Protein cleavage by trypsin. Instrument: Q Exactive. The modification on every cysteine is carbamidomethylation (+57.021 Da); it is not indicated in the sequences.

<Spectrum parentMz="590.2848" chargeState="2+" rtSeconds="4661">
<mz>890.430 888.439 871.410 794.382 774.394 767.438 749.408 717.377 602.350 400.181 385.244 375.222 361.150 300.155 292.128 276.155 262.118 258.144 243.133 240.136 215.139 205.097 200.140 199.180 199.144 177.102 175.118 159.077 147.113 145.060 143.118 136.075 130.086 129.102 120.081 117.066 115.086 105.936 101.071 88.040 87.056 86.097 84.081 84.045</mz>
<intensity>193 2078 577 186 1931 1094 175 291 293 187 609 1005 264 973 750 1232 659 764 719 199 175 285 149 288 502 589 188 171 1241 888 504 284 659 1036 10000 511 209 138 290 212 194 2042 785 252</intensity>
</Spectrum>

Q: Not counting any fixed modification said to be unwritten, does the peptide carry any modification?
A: No modifications to list.

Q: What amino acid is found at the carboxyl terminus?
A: It is lysine (K).

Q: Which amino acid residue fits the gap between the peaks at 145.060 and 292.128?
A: The difference is 147.068, which corresponds to phenylalanine (F), residue mass 147.068.

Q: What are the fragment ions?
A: {"y1": 147.113, "y2": 276.155, "y3": 375.222, "y5": 602.350, "y6": 717.377, "y7": 774.394, "y8": 888.439, "b2": 145.060, "b3": 292.128, "y1-18": 129.102, "y1-17": 130.086, "y2-18": 258.144, "y8-17": 871.410, "a2": 117.066, "int GF-28": 177.102, "int GF": 205.097, "int FN": 262.118, "int GDNL": 400.181, "imm E-18": 84.045, "imm K-17": 84.081, "imm L/I": 86.097, "imm N": 87.056, "imm D": 88.040, "imm F": 120.081}

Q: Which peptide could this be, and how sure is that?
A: SGFNGDNLVEK
Assignment confidence: 0.99

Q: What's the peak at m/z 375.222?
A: What appears at m/z 375.222 is y3, namely the last 3 residues (VEK), charge 1+.

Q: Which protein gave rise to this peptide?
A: Translation elongation factor alpha (THAPSDRAFT_41829, B8C995, Thalassiosira pseudonana), residues 199 to 209 (shared; other genes: 2).